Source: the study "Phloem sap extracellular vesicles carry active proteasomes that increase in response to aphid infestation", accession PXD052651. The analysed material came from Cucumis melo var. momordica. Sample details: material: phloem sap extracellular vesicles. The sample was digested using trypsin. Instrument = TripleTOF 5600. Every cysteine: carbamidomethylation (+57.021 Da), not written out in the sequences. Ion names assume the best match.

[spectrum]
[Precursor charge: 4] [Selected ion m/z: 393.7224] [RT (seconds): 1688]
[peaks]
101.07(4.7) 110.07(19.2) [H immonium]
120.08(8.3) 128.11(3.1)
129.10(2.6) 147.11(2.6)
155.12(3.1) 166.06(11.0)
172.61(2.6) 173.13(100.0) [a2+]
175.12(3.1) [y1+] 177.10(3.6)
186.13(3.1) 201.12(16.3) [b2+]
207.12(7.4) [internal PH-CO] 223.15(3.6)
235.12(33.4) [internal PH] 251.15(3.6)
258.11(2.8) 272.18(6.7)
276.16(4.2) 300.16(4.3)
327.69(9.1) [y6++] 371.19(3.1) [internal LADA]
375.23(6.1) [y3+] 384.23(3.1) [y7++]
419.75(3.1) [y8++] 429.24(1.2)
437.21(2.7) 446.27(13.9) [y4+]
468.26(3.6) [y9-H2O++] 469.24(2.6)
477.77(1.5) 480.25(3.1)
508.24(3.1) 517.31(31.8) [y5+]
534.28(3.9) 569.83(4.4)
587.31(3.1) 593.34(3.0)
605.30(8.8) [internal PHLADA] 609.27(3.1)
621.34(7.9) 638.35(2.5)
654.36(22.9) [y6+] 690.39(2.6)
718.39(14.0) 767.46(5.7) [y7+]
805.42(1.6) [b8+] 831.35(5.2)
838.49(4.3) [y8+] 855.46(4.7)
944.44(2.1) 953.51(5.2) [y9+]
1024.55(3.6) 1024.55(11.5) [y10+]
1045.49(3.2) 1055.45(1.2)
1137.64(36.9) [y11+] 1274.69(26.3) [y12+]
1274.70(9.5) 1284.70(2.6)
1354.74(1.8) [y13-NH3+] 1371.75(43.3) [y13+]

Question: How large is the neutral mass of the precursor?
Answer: By the relation M = (m/z − 1.00728) × 4, M is 1570.860 Da.

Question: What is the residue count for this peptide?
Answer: Its length is 15 residues.

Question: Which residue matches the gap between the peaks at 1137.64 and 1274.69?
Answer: gap=137.05; residue=histidine (H); residue mass=137.06

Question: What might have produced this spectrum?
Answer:
- TVPHLADAIHAAVTR 99%